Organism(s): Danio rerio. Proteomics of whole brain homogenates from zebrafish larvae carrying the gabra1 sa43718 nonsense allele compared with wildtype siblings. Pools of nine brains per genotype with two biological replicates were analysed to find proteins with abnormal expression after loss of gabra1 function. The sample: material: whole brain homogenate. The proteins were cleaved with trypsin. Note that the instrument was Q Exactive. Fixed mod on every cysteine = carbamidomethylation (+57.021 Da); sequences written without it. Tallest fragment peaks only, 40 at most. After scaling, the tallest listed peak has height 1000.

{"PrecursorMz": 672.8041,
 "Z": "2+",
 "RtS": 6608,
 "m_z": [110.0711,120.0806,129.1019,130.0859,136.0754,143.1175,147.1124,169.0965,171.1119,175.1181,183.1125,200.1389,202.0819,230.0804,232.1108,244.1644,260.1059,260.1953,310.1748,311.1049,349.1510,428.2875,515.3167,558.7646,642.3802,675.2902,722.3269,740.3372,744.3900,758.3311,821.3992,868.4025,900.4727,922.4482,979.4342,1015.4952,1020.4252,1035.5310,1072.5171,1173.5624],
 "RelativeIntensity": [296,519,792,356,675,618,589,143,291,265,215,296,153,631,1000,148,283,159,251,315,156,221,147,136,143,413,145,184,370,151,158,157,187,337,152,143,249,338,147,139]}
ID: NSFQQSDVEYK (very high)
PTMs: none; Calculated mass: 1343.5994 Da; Precursor error: -4.2 ppm; Matched intensity: 34%; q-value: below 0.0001; From protein: Nebulin isoform X1 (neb, A0AC58GGB3); Protein's organism: Danio rerio; Observed mass: 1343.594 Da
What each peak is: 120.0806 -> imm(F) | 129.1019 -> y1-H2O | 130.0859 -> y1-NH3 | 136.0754 -> imm(Y) | 147.1124 -> y1 | 202.0819 -> b2 | 310.1748 -> y2 | 349.1510 -> b3 | 722.3269 -> y6-H2O | 740.3372 -> y6 | 868.4025 -> y7 | 979.4342 -> y8-NH3